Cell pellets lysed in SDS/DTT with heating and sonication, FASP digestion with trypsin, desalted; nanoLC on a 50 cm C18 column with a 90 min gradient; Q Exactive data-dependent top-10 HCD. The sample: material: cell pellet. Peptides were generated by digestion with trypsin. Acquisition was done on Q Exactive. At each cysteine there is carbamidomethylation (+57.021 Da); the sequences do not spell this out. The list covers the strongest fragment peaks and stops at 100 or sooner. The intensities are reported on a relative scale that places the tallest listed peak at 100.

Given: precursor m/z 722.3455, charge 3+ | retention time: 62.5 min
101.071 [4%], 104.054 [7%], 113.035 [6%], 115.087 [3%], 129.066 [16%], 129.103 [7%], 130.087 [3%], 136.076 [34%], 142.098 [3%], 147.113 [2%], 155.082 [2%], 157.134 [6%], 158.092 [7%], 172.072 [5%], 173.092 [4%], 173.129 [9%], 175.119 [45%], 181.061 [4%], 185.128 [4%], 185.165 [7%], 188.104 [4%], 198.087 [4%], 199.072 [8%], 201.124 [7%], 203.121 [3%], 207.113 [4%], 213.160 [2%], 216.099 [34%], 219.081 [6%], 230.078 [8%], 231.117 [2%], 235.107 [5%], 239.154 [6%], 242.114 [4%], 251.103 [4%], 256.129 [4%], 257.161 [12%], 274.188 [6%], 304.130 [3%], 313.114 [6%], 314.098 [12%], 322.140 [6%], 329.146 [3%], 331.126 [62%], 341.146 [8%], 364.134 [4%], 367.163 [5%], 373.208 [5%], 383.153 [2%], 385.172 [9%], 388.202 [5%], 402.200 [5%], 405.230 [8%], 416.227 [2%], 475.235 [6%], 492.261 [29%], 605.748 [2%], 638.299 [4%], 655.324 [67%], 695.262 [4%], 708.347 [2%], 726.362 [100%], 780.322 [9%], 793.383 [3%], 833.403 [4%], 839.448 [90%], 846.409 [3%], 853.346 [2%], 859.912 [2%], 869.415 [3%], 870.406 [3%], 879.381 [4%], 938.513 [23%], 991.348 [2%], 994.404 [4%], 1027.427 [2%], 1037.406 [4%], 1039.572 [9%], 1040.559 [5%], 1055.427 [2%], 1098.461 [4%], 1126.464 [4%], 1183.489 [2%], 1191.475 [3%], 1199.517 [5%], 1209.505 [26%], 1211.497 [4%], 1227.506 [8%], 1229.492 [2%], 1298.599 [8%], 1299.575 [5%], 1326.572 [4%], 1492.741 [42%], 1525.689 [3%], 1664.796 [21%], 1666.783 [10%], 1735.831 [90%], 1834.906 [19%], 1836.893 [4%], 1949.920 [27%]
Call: TNDVAGDGTTTATVLAYSMVR + a sodium ion in place of a proton (+21.982 Da) (site open), fairly high
Precursor neutral mass: 2164.015 Da
Fragment annotation:
* 101.071 = int AG-28
* 104.054 = Imm-M
* 129.066 = int AG
* 136.076 = Imm-Y
* 155.082 = int TA-18
* 157.134 = int LA-28
* 158.092 = y1-17
* 173.092 = int TA
* 173.129 = int TV-28
* 175.119 = y1
* 185.128 = int LA
* 185.165 = int VL-28
* 188.104 = a2
* 198.087 = b2-18
* 199.072 = b2-17
* 201.124 = int TV
* 203.121 = y3(2+)
* 207.113 = int AY-28
* 213.160 = int VL
* 216.099 = b2
* 219.081 = int SM
* 230.078 = int ND
* 231.117 = int MV
* 235.107 = int AY
* 251.103 = int YS
* 257.161 = y2-17
* 274.188 = y2
* 304.130 = int AYS-18
* 313.114 = b3-18
* 314.098 = b3-17
* 322.140 = int AYS
* 329.146 = int NDV
* 331.126 = b3
* 373.208 = int TATV
* 388.202 = y3-17
* 405.230 = y3
* 475.235 = y4-17
* 492.261 = y4
* 638.299 = y5-17
* 655.324 = y5
* 695.262 = b7
* 708.347 = y6-18
* 726.362 = y6
* 839.448 = y7
* 859.912 = y17-17(2+)
* 938.513 = y8
* 1027.427 = a11
* 1037.406 = b11-18
* 1039.572 = y9
* 1055.427 = b11
* 1126.464 = b12
* 1199.517 = a13
* 1209.505 = b13-18
* 1227.506 = b13
* 1326.572 = b14
* 1664.796 = y16
* 1735.831 = y17
* 1834.906 = y18
* 1949.920 = y19